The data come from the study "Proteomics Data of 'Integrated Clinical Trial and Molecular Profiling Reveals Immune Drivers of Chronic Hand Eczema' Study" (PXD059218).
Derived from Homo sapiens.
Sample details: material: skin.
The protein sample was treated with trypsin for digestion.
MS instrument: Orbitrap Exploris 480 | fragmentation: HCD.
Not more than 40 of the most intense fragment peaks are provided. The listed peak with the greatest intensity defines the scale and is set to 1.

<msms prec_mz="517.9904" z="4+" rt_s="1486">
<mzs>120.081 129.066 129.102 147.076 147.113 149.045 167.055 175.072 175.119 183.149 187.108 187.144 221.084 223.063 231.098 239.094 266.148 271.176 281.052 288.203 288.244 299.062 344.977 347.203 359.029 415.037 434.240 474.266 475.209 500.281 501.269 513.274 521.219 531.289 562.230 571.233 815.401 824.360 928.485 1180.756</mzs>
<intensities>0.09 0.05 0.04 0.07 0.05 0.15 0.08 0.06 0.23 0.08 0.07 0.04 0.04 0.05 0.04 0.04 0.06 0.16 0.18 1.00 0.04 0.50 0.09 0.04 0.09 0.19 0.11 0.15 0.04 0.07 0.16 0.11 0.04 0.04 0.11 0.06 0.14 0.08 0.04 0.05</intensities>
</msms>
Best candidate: SSSDHHFNQTIGSAS[Dehydrated]PSTAR, very low or SSSDHHFNQTIGS[Dehydrated]ASPSTAR, very low
The site of the modification is ambiguous.
Peak assignments under the best match: 175.119 y1 | 347.203 y3 | 434.240 y4 | 531.289 y5 | 266.148 y5²⁺ | 815.401 y9 | 928.485 y10 | 175.072 b2 | 571.233 b10²⁺ | 513.274 y5-H2O | 562.230 b10-H2O²⁺ | 147.076 a2 | 120.081 imm(F)